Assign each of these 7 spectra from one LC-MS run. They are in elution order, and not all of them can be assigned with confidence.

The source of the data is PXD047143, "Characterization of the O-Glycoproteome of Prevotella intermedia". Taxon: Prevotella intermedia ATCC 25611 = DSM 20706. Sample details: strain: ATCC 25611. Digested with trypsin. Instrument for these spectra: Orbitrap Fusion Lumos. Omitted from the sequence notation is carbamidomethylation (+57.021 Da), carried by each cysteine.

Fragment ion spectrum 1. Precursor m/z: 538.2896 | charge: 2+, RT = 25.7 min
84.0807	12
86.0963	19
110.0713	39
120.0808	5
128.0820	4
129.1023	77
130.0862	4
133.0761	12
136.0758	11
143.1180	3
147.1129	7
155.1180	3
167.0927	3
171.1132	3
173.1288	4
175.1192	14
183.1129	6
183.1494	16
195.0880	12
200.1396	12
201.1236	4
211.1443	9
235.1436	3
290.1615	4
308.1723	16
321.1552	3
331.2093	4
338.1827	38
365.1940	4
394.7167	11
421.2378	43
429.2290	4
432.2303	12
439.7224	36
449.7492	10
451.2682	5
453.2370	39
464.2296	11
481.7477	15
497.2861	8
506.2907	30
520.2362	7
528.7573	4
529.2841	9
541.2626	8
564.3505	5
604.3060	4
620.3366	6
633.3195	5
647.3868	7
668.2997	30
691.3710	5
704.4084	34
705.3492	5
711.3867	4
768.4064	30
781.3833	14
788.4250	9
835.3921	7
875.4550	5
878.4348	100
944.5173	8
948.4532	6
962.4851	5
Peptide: LGHGM(ox)LIYR 99%
Error: +0.2 ppm
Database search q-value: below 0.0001
Assignments: 175.1192 = y1 | 338.1827 = y2 | 451.2682 = y3 | 564.3505 = y4 | 711.3867 = y5 | 768.4064 = y6 | 453.2370 = y7++ | 962.4851 = y8 | 481.7477 = y8++ | 171.1132 = b2 | 308.1723 = b3 | 365.1940 = b4 | 321.1552 = y2-NH3 | 647.3868 = y5-CH4SO | 704.4084 = y6-CH4SO | 421.2378 = y7-CH4SO++ | 449.7492 = y8-CH4SO++ | 290.1615 = b3-H2O | 143.1180 = a2 | 506.2907 = p-CH4SO++ | 529.2841 = p-H2O++ | 86.0963 = imm(L/I) | 110.0713 = imm(H) | 136.0758 = imm(Y)

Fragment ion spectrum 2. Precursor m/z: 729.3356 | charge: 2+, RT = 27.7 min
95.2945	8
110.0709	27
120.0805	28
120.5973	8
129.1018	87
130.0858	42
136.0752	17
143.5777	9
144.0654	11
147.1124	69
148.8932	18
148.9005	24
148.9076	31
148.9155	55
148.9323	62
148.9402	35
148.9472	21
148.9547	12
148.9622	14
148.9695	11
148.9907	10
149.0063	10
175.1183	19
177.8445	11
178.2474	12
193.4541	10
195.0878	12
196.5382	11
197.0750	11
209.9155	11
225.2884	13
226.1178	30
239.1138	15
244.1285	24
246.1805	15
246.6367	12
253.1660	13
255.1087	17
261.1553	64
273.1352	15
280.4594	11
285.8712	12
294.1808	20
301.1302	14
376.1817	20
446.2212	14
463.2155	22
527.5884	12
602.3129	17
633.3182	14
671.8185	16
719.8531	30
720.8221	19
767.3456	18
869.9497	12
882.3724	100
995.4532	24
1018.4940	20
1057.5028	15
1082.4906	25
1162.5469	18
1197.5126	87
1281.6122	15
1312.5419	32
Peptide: DRYFQGDISDNK 99%
Error: -1.1 ppm
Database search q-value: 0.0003
From protein: Inosine-5'-monophosphate dehydrogenase (guaB, A0A0S3ULB8)
Assignments: 147.1124 = y1 | 261.1553 = y2 | 376.1817 = y3 | 463.2155 = y4 | 671.8185 = y11++ | 767.3456 = b6 | 882.3724 = b7 | 995.4532 = b8 | 1082.4906 = b9 | 1197.5126 = b10 | 129.1018 = y1-H2O | 130.0858 = y1-NH3 | 244.1285 = y2-NH3 | 255.1087 = b2-NH3 | 720.8221 = p-NH3++ | 120.0805 = imm(F) | 136.0752 = imm(Y)

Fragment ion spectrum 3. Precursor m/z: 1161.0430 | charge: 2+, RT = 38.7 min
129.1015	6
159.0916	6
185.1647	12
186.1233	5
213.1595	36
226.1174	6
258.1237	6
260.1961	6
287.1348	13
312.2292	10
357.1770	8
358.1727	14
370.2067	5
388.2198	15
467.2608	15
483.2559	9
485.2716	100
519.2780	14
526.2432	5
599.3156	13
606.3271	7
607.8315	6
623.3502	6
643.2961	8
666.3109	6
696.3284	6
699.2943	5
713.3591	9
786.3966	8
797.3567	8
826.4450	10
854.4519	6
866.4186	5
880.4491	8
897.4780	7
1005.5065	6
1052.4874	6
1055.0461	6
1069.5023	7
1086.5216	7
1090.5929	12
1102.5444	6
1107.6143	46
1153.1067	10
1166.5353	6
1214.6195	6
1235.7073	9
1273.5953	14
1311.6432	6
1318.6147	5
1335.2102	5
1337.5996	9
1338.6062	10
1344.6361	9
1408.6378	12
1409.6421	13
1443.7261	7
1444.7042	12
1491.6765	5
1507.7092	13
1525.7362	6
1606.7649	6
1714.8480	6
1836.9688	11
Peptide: TGQAWNGVVAGNNDASLM(ox)GSDIK 99%
Error: -1.7 ppm
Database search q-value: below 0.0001
Assignments: 260.1961 = y2 | 519.2780 = y5 | 666.3109 = y6 | 866.4186 = y8 | 1052.4874 = y10 | 1166.5353 = y11 | 1337.5996 = y13 | 1408.6378 = y14 | 1507.7092 = y15 | 1606.7649 = y16 | 287.1348 = b3 | 358.1727 = b4 | 129.1015 = y1-H2O | 1102.5444 = y11-CH4SO | 1273.5953 = y13-CH4SO | 1344.6361 = y14-CH4SO | 526.2432 = b5-H2O | 797.3567 = b8-NH3 | 159.0916 = imm(W) | 1338.6062 = y13 isotope | 1409.6421 = y14 isotope
Probable second peptide in the scan: VLVSTDGNNWKPLAINNPPSGK/2 at m/z 1161.11, with 213.1595 = b2 | 312.2292 = b3 | 388.2198 = y4 | 485.2716 = y5 | 599.3156 = y6 | 713.3591 = y7 | 786.3966 = b8 | 826.4450 = y8 | 897.4780 = y9 | 1086.5216 = b10 | 1107.6143 = y11 | 1214.6195 = b11 | 1235.7073 = y12 | 1836.9688 = b17

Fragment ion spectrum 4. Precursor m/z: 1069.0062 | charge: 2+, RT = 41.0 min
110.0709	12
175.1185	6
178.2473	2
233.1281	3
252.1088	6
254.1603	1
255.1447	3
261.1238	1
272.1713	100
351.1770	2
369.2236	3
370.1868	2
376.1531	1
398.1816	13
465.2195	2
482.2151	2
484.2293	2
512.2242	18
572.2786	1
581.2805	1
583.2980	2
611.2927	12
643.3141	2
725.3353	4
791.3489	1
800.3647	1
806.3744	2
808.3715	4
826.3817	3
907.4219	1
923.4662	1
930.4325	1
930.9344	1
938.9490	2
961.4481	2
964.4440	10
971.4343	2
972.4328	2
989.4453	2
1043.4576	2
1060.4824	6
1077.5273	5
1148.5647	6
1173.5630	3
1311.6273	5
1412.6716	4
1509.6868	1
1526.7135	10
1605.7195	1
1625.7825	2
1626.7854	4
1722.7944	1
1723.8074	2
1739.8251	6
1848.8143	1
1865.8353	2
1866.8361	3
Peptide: ELATEQGSNATKDDM(ox)ELIR 60%
Assignments: 175.1185 = y1 | 907.4219 = y7 | 1722.7944 = y15 | 930.4325 = b9 | 938.9490 = y17-H2O++ | 1060.4824 = p-NH3++ | 1723.8074 = y15 isotope

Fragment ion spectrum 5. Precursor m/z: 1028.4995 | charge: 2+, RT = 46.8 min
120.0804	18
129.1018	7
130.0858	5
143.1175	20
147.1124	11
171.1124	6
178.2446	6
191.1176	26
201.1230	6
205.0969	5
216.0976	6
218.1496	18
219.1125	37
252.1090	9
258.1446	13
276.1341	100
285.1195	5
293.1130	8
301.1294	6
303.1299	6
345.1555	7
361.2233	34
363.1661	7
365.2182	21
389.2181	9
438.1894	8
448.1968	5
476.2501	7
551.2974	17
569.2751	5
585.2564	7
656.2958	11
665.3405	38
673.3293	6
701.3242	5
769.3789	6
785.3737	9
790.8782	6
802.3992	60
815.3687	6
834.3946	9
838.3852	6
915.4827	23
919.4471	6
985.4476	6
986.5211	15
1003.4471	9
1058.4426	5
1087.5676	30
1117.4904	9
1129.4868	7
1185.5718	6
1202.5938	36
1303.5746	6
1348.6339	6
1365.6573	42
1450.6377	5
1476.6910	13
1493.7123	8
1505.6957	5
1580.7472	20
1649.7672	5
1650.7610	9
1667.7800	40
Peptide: AFGISSQYDTAIHNWFAK 99%
Error: -0.3 ppm
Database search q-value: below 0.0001
Assignments: 147.1124 = y1 | 218.1496 = y2 | 365.2182 = y3 | 551.2974 = y4 | 665.3405 = y5 | 802.3992 = y6 | 915.4827 = y7 | 986.5211 = y8 | 1087.5676 = y9 | 1202.5938 = y10 | 1365.6573 = y11 | 1493.7123 = y12 | 1580.7472 = y13 | 790.8782 = y13++ | 1667.7800 = y14 | 834.3946 = y14++ | 919.4471 = y16++ | 219.1125 = b2 | 276.1341 = b3 | 389.2181 = b4 | 476.2501 = b5 | 1505.6957 = b14 | 129.1018 = y1-H2O | 130.0858 = y1-NH3 | 201.1230 = y2-NH3 | 785.3737 = y6-NH3 | 1185.5718 = y10-NH3 | 1348.6339 = y11-NH3 | 1476.6910 = y12-NH3 | 1649.7672 = y14-H2O | 1650.7610 = y14-NH3 | 673.3293 = b7-H2O | 191.1176 = a2 | 361.2233 = a4 | 143.1175 = int GI-CO | 171.1124 = int GI | 205.0969 = int FG | 216.0976 = int SQ | 252.1090 = int HN | 258.1446 = int GIS | 285.1195 = int SSQ-H2O | 301.1294 = int NW | 303.1299 = int SSQ | 438.1894 = int HNW | 448.1968 = int NWF | 585.2564 = int HNWF | 120.0804 = imm(F)

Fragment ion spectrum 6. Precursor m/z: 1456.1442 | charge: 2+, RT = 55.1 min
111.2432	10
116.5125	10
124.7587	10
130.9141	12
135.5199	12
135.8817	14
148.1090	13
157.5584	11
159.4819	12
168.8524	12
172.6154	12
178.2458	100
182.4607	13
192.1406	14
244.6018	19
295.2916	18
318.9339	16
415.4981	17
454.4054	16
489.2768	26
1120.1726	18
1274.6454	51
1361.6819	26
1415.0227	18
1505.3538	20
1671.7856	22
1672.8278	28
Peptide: DGWGTDYETSQYFSPNSVTTWSLNR 60%
Assignments: 489.2768 = y4 | 1274.6454 = y11 | 1361.6819 = y12 | 1671.7856 = y14

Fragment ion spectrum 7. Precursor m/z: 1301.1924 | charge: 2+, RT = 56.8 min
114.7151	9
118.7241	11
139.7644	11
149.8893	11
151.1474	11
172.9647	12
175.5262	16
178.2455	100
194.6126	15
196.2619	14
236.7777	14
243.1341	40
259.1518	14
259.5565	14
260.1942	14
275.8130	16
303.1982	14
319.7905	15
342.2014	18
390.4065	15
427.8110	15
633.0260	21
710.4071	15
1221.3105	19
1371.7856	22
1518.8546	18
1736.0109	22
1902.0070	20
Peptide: IEVIDNPSSQFSAEGSAGIINIVLK 60%
Assignments: 260.1942 = y2 | 1371.7856 = y14 | 1518.8546 = y15 | 243.1341 = b2 | 342.2014 = b3